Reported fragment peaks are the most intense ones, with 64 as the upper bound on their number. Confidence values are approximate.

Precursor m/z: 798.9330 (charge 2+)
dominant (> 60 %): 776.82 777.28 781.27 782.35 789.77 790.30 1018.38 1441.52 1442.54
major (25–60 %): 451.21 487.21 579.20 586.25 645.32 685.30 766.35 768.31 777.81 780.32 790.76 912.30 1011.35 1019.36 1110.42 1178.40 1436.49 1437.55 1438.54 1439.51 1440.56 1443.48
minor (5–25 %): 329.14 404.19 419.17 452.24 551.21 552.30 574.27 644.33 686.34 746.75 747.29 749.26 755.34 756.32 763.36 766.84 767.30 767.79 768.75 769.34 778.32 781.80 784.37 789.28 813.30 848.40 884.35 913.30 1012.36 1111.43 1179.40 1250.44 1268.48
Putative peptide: [TMTpro]-NC[Carbamidomethyl]PHVVVGTPGR, 0.99
Chemical formula: C62[13C]7H114N20[15N]2O19S; Precursor error: -0.8 ppm; Bond coverage: 7 of 11; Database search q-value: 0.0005; Protein match: ATP-dependent RNA helicase DDX39A (DDX39A, O00148); Observed mass: 1595.851 Da; Residues the ladder does not order: P3-H4, G8-T9, P10-R12
Marked peaks:
329.14,y3
487.21,y5
586.25,y6
685.30,y7
784.37,y8
1018.38,y10
1178.40,y11
419.17,b1
579.20,b2
813.30,b4
912.30,b5
1011.35,b6
1110.42,b7
1268.48,b9
1250.44,b9-H2O
551.21,a2
884.35,a5
789.77,p-H2O^2+
686.34,y7 13C
913.30,b5 13C
1012.36,b6 13C
1019.36,y10 13C
1111.43,b7 13C
1179.40,y11 13C

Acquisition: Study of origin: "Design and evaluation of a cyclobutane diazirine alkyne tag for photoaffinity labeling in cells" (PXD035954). Sample source (organism): Homo sapiens. This study develops PALBOX, a cyclobutane diazirine alkyne photoaffinity tag with reduced pH-dependent labeling, and tests it on small molecule probes in human cells. Mass spectrometry was used to identify labeled proteins and to map probe binding sites, for example on cereblon. Proteins were digested with trypsin. Instrument: Orbitrap Fusion Lumos (fragmentation by CID). Fragment masses are of low resolution, good to about 0.5 m/z.